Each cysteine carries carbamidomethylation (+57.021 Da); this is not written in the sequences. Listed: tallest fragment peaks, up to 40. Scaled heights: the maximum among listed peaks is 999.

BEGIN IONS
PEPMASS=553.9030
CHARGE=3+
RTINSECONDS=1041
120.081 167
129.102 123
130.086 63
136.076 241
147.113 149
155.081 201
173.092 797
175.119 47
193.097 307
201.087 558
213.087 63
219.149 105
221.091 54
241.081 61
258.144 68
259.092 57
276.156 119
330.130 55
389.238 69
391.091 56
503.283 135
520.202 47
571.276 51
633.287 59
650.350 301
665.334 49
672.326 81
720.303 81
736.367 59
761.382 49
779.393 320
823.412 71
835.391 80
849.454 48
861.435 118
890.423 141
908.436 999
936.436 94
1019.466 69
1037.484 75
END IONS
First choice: GYDCDLTYTHCVR
Est. probability: 0.95
Modifications: only the fixed ones; Calculated monoisotopic mass: 1658.6817 Da; Matched intensity: 16%; Backbone bonds with an ion: 6 of 12; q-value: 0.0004; Observed mass: 1658.687 Da
Peak labels: 136.08 imm(Y) | 175.12 y1 | 193.10 a2 | 221.09 b2 | 571.28 y4 | 672.33 y5 | 720.30 y11^2+ | 835.39 y6 | 936.44 y7

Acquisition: The biological source of the sample is Scophthalmus maximus. The proteins had been digested by trypsin. Spectra were recorded on Q Exactive HF using HCD fragmentation.